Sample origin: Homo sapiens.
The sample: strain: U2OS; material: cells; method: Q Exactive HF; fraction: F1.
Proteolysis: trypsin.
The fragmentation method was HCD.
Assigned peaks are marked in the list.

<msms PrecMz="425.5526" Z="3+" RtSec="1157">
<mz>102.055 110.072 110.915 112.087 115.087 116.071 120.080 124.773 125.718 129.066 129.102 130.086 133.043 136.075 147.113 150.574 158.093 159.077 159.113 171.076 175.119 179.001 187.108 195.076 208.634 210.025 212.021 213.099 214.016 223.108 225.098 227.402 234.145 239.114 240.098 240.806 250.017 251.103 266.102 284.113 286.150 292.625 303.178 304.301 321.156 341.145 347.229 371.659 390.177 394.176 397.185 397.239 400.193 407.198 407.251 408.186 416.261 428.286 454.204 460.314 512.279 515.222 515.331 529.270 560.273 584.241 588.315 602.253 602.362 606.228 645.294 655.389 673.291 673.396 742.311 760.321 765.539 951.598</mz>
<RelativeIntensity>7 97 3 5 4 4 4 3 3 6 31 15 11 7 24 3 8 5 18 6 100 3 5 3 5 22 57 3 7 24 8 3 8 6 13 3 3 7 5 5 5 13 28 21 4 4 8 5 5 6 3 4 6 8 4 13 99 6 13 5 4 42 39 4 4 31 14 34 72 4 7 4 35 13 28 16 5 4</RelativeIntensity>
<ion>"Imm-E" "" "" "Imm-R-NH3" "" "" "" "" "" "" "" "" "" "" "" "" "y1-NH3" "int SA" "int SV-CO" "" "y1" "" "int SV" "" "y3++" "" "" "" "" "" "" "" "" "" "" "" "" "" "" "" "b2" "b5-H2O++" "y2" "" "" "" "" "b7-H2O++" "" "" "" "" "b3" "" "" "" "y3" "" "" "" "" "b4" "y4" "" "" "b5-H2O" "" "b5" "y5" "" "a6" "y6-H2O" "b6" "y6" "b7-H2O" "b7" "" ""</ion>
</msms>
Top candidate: RENDSASVIQR (secure, 99%)
Modified residues: none
Chemical formula: C50H87N19O20
Calculated monoisotopic mass: 1273.6375 Da
Explained intensity: 54%
Backbone bonds with an ion: 9 of 10
Organism: Homo sapiens
Residues the ladder does not order: R1-E2